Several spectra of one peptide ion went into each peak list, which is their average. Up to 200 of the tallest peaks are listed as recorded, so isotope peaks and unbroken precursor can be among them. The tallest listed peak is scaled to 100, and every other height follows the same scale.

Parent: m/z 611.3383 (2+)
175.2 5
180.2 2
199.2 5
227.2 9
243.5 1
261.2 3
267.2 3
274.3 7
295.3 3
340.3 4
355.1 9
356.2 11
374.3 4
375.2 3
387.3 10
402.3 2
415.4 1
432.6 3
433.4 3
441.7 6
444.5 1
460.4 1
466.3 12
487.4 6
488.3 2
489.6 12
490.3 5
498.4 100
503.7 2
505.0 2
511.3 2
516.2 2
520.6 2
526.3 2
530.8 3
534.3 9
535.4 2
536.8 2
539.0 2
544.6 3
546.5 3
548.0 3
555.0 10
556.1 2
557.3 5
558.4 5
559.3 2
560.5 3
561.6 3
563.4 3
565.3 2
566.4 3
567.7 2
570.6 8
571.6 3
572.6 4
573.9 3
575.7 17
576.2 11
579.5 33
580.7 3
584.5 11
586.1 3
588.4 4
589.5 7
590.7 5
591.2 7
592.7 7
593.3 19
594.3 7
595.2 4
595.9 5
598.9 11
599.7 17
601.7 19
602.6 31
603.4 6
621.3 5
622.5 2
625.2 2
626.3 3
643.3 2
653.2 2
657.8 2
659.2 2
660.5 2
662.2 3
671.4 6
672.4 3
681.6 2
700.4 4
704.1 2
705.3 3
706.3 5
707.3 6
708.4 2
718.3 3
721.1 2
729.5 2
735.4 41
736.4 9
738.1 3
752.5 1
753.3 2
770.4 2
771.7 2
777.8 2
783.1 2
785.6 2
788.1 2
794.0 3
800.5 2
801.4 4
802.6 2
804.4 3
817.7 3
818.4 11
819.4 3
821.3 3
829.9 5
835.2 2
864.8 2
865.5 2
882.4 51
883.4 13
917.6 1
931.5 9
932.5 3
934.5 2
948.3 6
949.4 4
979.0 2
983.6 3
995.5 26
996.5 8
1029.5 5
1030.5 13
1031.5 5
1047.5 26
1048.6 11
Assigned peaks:
* 175.2 = y1
* 199.2 = a2
* 227.2 = b2
* 274.3 = y2
* 340.3 = b3
* 387.3 = y3
* 487.4 = b4
* 488.3 = b4 M+1
* 498.4 = y8++
* 534.3 = y4
* 535.4 = y4 M+1
* 555.0 = y9++
* 602.6 = precursor-H2O++
* 621.3 = y5
* 671.4 = b6-NH3
* 672.4 = b6-NH3 M+1
* 735.4 = y6
* 736.4 = y6 M+1
* 818.4 = b7-NH3
* 819.4 = b7-NH3 M+1
* 882.4 = y7
* 883.4 = y7 M+1
* 931.5 = b8-NH3
* 932.5 = b8-NH3 M+1
* 995.5 = y8
* 996.5 = y8 M+1
* 1030.5 = b9-NH3
* 1031.5 = b9-NH3 M+1
* 1047.5 = b9
* 1048.6 = b9 M+1
Matches:
- LLIM[+15.9949]NSM[+15.9949]LVR: confident, 99%
Molecular formula: C52H96N14O15S2
Theoretical neutral mass: 1220.6621 Da
Matched intensity: 48%
Backbone bonds with an ion: 9 of 9
Source protein: Translocation protein sec62 (sec62, O13787)
Protein positions: 83-92
Organism: Schizosaccharomyces pombe
Order taken from the database: none

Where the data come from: Biological source: Schizosaccharomyces pombe. Spectra were acquired by CID fragmentation. MS2 resolution: low (0.5 m/z tolerance).